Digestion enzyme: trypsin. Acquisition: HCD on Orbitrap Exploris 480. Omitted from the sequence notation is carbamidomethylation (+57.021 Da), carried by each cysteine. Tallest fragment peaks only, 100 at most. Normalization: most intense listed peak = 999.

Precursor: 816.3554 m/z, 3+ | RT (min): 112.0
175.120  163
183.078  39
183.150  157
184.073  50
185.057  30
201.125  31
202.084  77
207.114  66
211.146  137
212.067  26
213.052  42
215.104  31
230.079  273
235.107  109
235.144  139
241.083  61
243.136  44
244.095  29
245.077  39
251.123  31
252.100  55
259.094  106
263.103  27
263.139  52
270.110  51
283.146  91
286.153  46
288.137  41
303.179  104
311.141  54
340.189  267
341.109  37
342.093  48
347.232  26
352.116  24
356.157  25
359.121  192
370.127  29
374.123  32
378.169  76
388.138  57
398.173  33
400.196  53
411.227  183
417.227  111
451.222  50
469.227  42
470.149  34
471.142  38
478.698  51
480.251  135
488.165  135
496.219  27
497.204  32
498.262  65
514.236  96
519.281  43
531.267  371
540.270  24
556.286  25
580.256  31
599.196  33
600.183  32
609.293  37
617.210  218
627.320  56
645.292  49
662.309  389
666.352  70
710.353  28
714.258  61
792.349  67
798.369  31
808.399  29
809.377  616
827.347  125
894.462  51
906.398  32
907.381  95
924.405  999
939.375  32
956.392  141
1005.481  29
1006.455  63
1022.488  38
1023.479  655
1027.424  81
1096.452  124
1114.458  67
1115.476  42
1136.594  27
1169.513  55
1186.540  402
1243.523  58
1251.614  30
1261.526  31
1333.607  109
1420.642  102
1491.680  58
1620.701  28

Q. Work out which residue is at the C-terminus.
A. Arginine [R].

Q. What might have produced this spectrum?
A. NDEEEPLEASFYVDFMNNQR [0.99]

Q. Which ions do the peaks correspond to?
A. 175.12 [y1], 303.18 [y2], 417.23 [y3], 531.27 [y4], 662.31 [y5], 809.38 [y6], 924.41 [y7], 1023.48 [y8], 1186.54 [y9], 1333.61 [y10], 1420.64 [y11], 1491.68 [y12], 230.08 [b2], 359.12 [b3], 488.17 [b4], 617.21 [b5], 714.26 [b6], 827.35 [b7], 956.39 [b8], 1027.42 [b9], 1114.46 [b10], 1261.53 [b11], 286.15 [y2-NH3], 400.20 [y3-NH3], 514.24 [y4-NH3], 792.35 [y6-NH3], 906.40 [y7-H2O], 907.38 [y7-NH3], 1006.46 [y8-NH3], 1169.51 [y9-NH3], 212.07 [b2-H2O], 213.05 [b2-NH3], 341.11 [b3-H2O], 342.09 [b3-NH3], 471.14 [b4-NH3], 599.20 [b5-H2O], 600.18 [b5-NH3], 1096.45 [b10-H2O], 1243.52 [b11-H2O], 202.08 [a2], 183.15 [internal PL-CO], 207.11 [internal SF-CO], 211.15 [internal PL], 215.10 [internal VD], 235.11 [internal SF], 235.14 [internal YV-CO], 241.08 [internal EE-H2O], 243.14 [internal LE], 245.08 [internal DE], 259.09 [internal EE], 263.10 [internal DF], 263.14 [internal YV], 283.15 [internal FY-CO], 311.14 [internal FY], 340.19 [internal EPL], 370.13 [internal EEE-H2O], 374.12 [internal DEE], 378.17 [internal YVD], 388.14 [internal EEE], 398.17 [internal SFY], 411.23 [internal PLEA], 498.26 [internal PLEAS]

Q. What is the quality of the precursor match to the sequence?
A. The computed m/z is 816.3534; the error is therefore +2.5 ppm.

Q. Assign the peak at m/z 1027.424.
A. m/z 1027.424, ion b9, the first 9 residues (NDEEEPLEA), charge 1+.

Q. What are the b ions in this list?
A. b2, b3, b4, b5, b6, b7, b8, b9, b10 and b11.

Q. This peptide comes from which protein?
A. Vitellogenin (VG, Q27309), residues 872 to 891 (shared; other genes: 1).